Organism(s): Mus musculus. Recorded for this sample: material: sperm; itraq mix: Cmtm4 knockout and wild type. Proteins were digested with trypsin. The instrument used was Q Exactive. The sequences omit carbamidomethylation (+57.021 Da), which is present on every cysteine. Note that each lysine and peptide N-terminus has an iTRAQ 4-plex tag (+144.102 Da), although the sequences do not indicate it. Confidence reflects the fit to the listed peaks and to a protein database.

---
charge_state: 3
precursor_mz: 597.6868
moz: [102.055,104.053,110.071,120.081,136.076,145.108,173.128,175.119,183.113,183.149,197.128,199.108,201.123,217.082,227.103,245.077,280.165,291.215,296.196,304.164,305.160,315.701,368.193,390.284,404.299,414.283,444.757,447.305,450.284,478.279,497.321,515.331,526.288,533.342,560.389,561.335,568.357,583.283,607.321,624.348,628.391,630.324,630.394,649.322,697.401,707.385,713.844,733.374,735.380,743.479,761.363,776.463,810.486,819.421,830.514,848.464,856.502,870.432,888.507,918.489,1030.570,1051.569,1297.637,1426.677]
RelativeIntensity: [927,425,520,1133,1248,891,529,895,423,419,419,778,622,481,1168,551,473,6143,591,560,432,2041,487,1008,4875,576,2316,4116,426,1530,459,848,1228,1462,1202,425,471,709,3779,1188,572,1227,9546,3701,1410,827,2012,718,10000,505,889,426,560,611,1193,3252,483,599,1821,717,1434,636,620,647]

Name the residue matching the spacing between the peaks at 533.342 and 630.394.
They sit 97.052 apart, and that matches proline (P) (residue mass 97.053).

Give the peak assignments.
735.380: b5+, 630.394: y4+, 291.215: y1+, 404.299: y2+, 607.321: b4+, 848.464: b6+, 315.701: y4++, 478.279: b3+, 533.342: y3+, 1030.570: b8-H2O+, 830.514: y6+, 227.103: int PE, 120.081: imm. F, 102.055: imm. E, 145.108: intact tag, 515.331: y3-H2O+, 707.385: a5+, 199.108: int PE-CO, 201.123: int LS, 173.128: int LS-CO, 743.479: y5+, 450.284: a3+, 183.113: int LS-H2O

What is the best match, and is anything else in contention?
{"VSFEQILSLPELK": 0.99}

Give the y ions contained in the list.
y1, y2, y3, y4, y5 and y6.

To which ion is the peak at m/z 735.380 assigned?
The annotation at m/z 735.380 is b5+, which stands for the first 5 residues (VSFEQ), charge 1+.

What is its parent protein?
Calcium and integrin-binding protein 1 (Cib1, Q9Z0F4), residues 53 to 65.

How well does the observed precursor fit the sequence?
Theoretical m/z = 597.6884, thus error = -2.6 ppm.